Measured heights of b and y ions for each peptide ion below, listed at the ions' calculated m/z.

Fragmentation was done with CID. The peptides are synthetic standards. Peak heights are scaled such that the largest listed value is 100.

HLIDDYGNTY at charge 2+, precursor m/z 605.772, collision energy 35
182.081:8 (y1)
251.150:2 (b2)
283.129:13 (y2)
364.234:2 (b3)
379.179:1 (b6 2+)
397.172:1 (y3)
407.690:1 (b7 2+)
454.193:4 (y4)
464.712:1 (b8 2+)
479.261:2 (b4)
515.235:100 (b9 2+)
594.288:4 (b5)
617.257:3 (y5)
732.284:1 (y6)
757.352:14 (b6)
814.373:4 (b7)
847.310:3 (y7)
928.416:28 (b8)
1029.464:46 (b9)

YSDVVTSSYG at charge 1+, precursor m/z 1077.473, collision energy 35
465.198:3 (b4)
514.214:13 (y5)
564.266:13 (b5)
613.283:11 (y6)
665.314:18 (b6)
712.351:2 (y7)
752.346:14 (b7)
839.378:39 (b8)
1002.441:100 (b9)

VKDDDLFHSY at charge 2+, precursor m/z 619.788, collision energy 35
182.081:10 (y1)
228.171:10 (b2)
269.113:14 (y2)
333.666:1 (y5 2+)
343.198:6 (b3)
391.179:2 (y6 2+)
406.172:19 (y3)
458.225:14 (b4)
485.735:30 (b8 2+)
506.206:11 (y8 2+)
529.251:100 (b9 2+)
553.241:15 (y4)
570.254:40 (y9 2+)
573.251:22 (b5)
666.325:17 (y5)
686.336:12 (b6)
781.352:13 (y6)
833.404:18 (b7)
896.378:13 (y7)
970.463:27 (b8)
1011.405:62 (y8)
1057.495:24 (b9)
1139.500:1 (y9)

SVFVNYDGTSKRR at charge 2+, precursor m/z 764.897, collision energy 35
334.176:11 (b3)
352.712:11 (y6 2+)
433.245:5 (b4)
491.757:6 (y8 2+)
546.347:1 (y4)
547.287:4 (b5)
548.778:14 (y9 2+)
598.313:4 (y10 2+)
647.395:1 (y5)
671.847:9 (y11 2+)
704.416:100 (y6)
710.351:5 (b6)
721.381:2 (y12 2+)
819.443:2 (y7)
825.378:13 (b7)
1096.549:1 (y9)
1354.675:11 (b12)

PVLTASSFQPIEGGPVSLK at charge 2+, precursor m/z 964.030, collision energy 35
310.213:3 (b3)
347.229:4 (y3)
411.260:2 (b4)
482.297:6 (b5)
543.350:3 (y5)
569.329:5 (b6)
600.372:4 (y6)
656.361:4 (b7)
657.393:19 (y7)
679.869:5 (y13 2+)
786.436:18 (y8)
803.430:7 (b8)
809.428:2 (y16 2+)
865.970:4 (y17 2+)
899.520:3 (y9)
915.504:2 (y18 2+)
931.488:51 (b9)
996.572:100 (y10)
1124.631:25 (y11)
1141.625:8 (b11)
1270.668:10 (b12)
1271.699:30 (y12)
1327.689:3 (b13)
1358.731:16 (y13)
1384.711:3 (b14)
1445.763:21 (y14)
1516.801:7 (y15)
1580.832:12 (b16)
1617.848:7 (y16)
1667.864:4 (b17)
1730.932:2 (y17)
1780.948:2 (b18)

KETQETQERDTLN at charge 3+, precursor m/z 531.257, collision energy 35
246.145:4 (y2)
359.193:8 (b3)
438.215:4 (y7 2+)
462.219:2 (y4)
487.725:6 (b8 2+)
488.738:6 (y8 2+)
616.294:6 (b5)
617.289:2 (y10 2+)
618.321:6 (y5)
673.813:28 (b11 2+)
730.355:100 (b12 2+)
747.363:10 (y6)
875.422:4 (y7)